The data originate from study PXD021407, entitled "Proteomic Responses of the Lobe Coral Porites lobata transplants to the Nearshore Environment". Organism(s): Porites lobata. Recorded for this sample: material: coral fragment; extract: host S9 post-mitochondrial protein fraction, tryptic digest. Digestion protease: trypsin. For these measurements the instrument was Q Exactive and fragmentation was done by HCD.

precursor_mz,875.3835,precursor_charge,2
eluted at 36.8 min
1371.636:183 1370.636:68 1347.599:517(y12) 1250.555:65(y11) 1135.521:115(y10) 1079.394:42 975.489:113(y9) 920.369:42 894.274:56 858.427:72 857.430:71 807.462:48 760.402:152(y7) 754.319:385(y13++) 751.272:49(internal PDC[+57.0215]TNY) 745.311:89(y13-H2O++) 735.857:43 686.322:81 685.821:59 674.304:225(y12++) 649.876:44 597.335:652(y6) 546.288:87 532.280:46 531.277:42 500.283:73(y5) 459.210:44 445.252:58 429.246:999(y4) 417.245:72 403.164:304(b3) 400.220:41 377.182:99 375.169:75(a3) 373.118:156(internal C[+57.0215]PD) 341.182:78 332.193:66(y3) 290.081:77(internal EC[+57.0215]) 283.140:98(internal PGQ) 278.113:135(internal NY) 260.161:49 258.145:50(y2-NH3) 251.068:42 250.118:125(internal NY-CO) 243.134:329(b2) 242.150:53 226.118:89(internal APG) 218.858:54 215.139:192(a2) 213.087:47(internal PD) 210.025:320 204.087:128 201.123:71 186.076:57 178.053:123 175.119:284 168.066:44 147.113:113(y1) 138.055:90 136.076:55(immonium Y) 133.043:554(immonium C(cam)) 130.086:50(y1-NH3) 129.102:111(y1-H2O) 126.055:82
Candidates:
1. LEC[+57.0215]PDC[+57.0215]TNYPAPGQK (99%)
Modified residues: carbamidomethylation on C3 and carbamidomethylation on C6; Formula: C73H112N20O26S2; Calculated mass: 1748.7498 Da; Explained intensity: 69%; Backbone bonds with an ion: 11 of 14; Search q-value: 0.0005; Protein: Sodefrin-like factor (PLOB_00006210, A0ABN8QGL6); Position in protein: 9-23; Precursor neutral mass: 1748.752 Da; Peptide ends: one end was not made by the enzyme; Order not fixed by the main ion series: L1-E2, T7-N8, G13-Q14